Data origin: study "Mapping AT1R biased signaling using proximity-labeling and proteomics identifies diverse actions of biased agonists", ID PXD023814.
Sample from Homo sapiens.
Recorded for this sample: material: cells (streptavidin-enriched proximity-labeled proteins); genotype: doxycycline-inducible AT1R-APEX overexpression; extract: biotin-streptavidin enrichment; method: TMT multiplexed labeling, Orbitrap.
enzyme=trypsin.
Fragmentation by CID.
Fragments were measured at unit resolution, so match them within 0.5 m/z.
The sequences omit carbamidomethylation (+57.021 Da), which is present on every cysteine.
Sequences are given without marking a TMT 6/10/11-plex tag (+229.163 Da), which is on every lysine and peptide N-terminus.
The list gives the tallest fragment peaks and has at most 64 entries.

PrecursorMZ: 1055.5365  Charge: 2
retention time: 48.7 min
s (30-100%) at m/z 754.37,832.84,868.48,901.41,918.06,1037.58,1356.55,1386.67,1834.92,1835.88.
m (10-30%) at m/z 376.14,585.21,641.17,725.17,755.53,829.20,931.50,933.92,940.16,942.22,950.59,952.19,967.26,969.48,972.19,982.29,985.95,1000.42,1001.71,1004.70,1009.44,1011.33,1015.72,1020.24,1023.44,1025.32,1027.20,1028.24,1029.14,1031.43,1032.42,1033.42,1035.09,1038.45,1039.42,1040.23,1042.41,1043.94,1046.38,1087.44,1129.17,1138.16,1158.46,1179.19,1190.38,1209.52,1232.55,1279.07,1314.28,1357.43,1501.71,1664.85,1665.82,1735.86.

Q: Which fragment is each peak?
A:
m/z 754.37: b5
m/z 1834.92: b15
m/z 901.41: b6
m/z 1386.67: b11
m/z 1835.88: b15 M+1
m/z 1356.55: y12
m/z 1023.44: y9
m/z 1664.85: b13
m/z 1158.46: b9
m/z 1501.71: b12
m/z 641.17: b4
m/z 1209.52: y11
m/z 1046.38: prec-H2O++
m/z 1735.86: b14
m/z 1087.44: b8
m/z 1665.82: b13 M+1
m/z 1357.43: y12 M+1
m/z 952.19: y8
m/z 755.53: b5 M+1

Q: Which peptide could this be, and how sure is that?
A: SPNIIFADADLDYAVEQ (prob. 0.99)